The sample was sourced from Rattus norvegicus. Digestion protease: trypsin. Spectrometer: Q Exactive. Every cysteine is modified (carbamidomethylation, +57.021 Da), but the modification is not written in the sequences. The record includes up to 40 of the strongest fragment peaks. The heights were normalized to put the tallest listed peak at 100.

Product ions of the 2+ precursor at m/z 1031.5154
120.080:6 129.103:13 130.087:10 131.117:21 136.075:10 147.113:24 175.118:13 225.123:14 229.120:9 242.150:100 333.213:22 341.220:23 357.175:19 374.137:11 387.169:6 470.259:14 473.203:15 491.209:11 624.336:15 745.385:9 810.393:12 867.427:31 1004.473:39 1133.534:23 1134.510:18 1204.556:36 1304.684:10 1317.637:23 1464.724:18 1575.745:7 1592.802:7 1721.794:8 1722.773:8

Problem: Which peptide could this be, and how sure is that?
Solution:
1) LQVEQFLAEHGGEYQSVK [99%]

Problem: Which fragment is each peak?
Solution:
242.150: b2
1004.473: y9
1204.556: y11
867.427: y8
147.113: y1
1133.534: y10
1317.637: y12
341.220: b3
333.213: y3
357.175: internal-QVE
1464.724: y13
624.336: y5
225.123: b2-NH3
470.259: b4
129.103: y1-H2O
810.393: y7
136.075: immonium Y
130.087: y1-NH3
745.385: b6
229.120: internal-VE
1721.794: y15
1592.802: y14
1575.745: y14-NH3
120.080: immonium F

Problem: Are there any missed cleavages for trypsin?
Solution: Missed sites: 0.